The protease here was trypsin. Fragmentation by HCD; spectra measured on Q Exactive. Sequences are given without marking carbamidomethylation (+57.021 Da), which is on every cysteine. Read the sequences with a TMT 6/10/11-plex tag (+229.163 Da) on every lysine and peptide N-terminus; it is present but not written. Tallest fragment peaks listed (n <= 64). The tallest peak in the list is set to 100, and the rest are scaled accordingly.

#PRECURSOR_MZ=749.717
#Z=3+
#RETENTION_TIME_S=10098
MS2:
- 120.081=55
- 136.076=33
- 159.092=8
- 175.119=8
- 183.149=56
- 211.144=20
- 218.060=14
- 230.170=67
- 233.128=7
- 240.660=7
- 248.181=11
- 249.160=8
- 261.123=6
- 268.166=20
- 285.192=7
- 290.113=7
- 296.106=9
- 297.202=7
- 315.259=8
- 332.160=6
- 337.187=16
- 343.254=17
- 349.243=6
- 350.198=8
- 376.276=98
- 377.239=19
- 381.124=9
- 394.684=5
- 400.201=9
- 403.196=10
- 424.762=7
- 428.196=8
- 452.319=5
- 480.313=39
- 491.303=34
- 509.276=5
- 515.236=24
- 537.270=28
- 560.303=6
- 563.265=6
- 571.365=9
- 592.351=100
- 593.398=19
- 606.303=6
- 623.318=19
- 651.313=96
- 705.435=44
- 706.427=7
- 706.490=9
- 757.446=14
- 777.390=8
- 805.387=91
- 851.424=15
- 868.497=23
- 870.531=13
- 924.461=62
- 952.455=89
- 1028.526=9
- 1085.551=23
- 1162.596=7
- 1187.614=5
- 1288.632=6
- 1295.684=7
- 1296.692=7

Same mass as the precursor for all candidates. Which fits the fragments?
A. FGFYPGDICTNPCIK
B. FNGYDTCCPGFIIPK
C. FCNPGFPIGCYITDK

C.

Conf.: 0.99
Assigned peaks: F immonium 120.081, Y immonium 136.076, internal PI-CO 183.149, internal PI 211.144, internal GC 218.060, intact tag 230.170, internal PIG 268.166, a1 349.243, y1 376.276, b1 377.239, internal GCY 381.124, internal PIGC 428.196, y2 491.303, a2 509.276, b2 537.270, y3 592.351, a3 623.318, b3 651.313, y4 705.435, a5 777.390, b5 805.387, y5 868.497, a6 924.461, b6 952.455, y6 1028.526, y7 1085.551, b8 1162.596, y9 1295.684, y9+i 1296.692